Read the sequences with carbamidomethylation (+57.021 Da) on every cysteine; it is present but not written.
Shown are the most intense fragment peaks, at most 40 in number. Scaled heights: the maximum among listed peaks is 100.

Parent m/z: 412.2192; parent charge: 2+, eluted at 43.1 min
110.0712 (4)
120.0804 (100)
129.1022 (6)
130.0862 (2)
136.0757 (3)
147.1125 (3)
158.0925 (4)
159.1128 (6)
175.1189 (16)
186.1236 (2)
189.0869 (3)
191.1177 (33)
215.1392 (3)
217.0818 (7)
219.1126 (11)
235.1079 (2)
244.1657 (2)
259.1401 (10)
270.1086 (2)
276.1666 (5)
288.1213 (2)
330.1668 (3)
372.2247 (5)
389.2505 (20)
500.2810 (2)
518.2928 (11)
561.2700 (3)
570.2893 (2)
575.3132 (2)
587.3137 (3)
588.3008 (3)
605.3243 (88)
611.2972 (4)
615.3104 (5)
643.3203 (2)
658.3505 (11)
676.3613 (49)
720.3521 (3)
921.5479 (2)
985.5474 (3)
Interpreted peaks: 175.1189 y1, 276.1666 y2, 389.2505 y3, 518.2928 y4, 605.3243 y5, 676.3613 y6, 219.1126 b2, 158.0925 y1-NH3, 259.1401 y2-NH3, 372.2247 y3-NH3, 500.2810 y4-H2O, 587.3137 y5-H2O, 588.3008 y5-NH3, 658.3505 y6-H2O, 191.1177 a2, 189.0869 int. SE-CO, 215.1392 int. LT, 217.0818 int. SE, 270.1086 int. ASE-H2O, 288.1213 int. ASE, 330.1668 int. SEL, 120.0804 imm(F)
Sequence: FASELTR
Estimated probability: 0.99
PTMs: none | Theoretical neutral mass: 822.4236 Da | Error: +0.3 ppm | Backbone bonds with an ion: 6 of 6 | Measured neutral mass: 822.424 Da | Residues whose order the peaks leave open: none

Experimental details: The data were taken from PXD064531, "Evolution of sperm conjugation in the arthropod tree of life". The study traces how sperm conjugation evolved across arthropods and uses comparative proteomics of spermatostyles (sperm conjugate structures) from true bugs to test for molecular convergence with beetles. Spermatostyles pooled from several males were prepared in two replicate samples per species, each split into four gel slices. Conditions of this sample: organism: Cuerna striata; material: spermatostyles (pooled from several males); extract: SDS-PAGE gel slice, in-gel tryptic digest; fraction: gel slice 4. Protein digestion was performed with trypsin. Data were collected on Orbitrap Fusion Lumos.